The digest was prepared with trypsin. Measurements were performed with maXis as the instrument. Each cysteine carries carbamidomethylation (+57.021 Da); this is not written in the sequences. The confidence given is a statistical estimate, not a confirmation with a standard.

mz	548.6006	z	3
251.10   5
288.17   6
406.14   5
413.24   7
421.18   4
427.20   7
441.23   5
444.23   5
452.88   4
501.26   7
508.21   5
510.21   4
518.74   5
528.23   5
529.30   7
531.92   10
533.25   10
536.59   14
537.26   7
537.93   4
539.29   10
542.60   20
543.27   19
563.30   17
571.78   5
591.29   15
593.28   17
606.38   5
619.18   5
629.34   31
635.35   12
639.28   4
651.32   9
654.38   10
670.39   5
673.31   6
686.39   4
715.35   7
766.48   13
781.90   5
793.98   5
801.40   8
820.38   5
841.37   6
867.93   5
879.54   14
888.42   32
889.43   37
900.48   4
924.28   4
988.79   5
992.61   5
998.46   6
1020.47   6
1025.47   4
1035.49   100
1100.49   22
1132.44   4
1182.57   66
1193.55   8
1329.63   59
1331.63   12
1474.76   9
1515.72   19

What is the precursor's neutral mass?
1642.780 Da [(m/z − 1.00728) × 3].

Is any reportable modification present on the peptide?
No, nothing to report.

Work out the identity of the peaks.
629.34 is y4 | 801.40 is y6 +GD | 888.42 is y7 +S | 1035.49 is y8 +F | 1182.57 is y9 +F | 1329.63 is y10 +F | 1515.72 is y12 +SV | 444.23 is b4-H2O | 591.29 is b5-H2O | 542.60 is precursor-H2O+++

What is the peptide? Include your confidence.
QSVFFFSGDKYYR
Estimated probability: 0.99

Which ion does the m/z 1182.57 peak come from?
The ion y9 accounts for m/z 1182.57: the last 9 residues (FFSGDKYYR), charge 1+.

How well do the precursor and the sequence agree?
Theory gives m/z 548.5999; the error is then +1.2 ppm.